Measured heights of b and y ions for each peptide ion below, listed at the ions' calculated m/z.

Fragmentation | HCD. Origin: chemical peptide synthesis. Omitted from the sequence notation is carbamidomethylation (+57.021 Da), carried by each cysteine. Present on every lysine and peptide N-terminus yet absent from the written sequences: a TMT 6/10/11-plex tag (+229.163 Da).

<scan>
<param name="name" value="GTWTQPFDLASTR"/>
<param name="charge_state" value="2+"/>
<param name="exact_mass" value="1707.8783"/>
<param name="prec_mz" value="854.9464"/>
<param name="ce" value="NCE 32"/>
<MZ>175.119 287.192 388.239 547.320 574.319 675.366 803.425 906.468 1034.526 1135.574 1162.573 1275.657 1321.654 1346.694 1422.701 1534.774</MZ>
<int>21 14 21 100 21 29 71 50 14 14 57 7 14 7 7 7</int>
<ion>"y1" "b1" "b2" "y5" "b3" "b4" "b5" "y8" "y9" "y10" "b8" "b9" "y11" "b10" "y12" "b12"</ion>
</scan>

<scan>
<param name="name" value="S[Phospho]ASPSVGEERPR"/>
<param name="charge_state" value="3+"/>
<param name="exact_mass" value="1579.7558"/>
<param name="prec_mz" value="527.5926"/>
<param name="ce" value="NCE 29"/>
<MZ>175.119 214.640 272.172 279.161 372.193 397.169 421.728 428.273 465.244 468.206 513.770 555.238 557.315 592.805 739.323 743.379 1024.455 1153.498</MZ>
<int>21 56 24 100 14 16 9 7 9 4 45 17 14 26 18 21 6 6</int>
<ion>"y1" "y3 2+" "y2" "y4 2+" "y6 2+" "b1" "y7 2+" "y3" "y8 2+" "b2" "y9 2+" "b3" "y4" "y11 2+" "b5" "y6" "b8" "b9"</ion>
</scan>

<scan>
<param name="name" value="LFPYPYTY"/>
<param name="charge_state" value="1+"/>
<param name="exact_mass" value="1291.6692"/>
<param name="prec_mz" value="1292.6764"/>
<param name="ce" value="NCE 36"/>
<MZ>182.081 283.129 343.254 446.192 490.323 543.245 587.375 706.308 750.439 1010.555</MZ>
<int>2 8 100 2 88 10 14 2 17 1</int>
<ion>"y1" "y2" "b1" "y3" "b2" "y4" "b3" "y5" "b4" "b6"</ion>
</scan>

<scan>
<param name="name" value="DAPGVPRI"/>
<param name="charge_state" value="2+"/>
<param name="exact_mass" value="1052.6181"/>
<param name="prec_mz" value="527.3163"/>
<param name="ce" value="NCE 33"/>
<MZ>271.176 345.197 385.256 416.234 461.769 570.308 638.398 669.377 709.436</MZ>
<int>15 90 20 45 70 30 40 100 75</int>
<ion>"y5 2+" "b1" "y3" "b2" "b7 2+" "b4" "y6" "b5" "y7"</ion>
</scan>